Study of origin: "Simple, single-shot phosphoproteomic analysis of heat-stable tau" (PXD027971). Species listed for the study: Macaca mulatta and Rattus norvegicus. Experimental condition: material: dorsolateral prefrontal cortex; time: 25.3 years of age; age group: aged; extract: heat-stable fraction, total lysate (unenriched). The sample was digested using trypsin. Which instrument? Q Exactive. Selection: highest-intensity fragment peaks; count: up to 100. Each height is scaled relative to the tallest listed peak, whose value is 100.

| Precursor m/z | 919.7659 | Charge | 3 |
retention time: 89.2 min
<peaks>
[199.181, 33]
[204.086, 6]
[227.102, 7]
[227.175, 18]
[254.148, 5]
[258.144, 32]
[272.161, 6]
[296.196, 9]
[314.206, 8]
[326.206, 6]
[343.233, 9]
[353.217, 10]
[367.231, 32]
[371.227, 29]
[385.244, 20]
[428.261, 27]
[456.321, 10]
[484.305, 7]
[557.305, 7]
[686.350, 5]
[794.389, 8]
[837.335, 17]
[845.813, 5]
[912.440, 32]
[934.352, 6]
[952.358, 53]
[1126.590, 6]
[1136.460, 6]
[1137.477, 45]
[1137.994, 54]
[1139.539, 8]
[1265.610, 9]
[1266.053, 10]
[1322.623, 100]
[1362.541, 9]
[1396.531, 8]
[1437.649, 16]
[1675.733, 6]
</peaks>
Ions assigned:
m/z 428.261: y4
m/z 557.305: y5
m/z 686.350: y6
m/z 912.440: y8
m/z 1322.623: y12
m/z 1437.649: y13
m/z 1675.733: y15
m/z 1137.477: y21++
m/z 1266.053: y24++
m/z 227.175: b2
m/z 314.206: b3
m/z 385.244: b4
m/z 484.305: b5
m/z 296.196: b3-H2O
m/z 367.231: b4-H2O
m/z 199.181: a2
m/z 227.102: internal PE
m/z 254.148: internal PGV
m/z 258.144: internal SAV
m/z 272.161: internal LSA
m/z 371.227: internal LSAV
Peptide call: LLSAVPEEGDATHDPSPEPEEEPGVR
How sure: 0.90
Mods: none
Chemical formula: C117H181N31O46
Calculated mass: 2756.2777 Da
Error: -0.7 ppm
Matched intensity: 66%
Bonds covered: 11 of 25
Residues the ladder does not order: P6-A11, T12-H13, P15-E18, P19-E20, P23-R26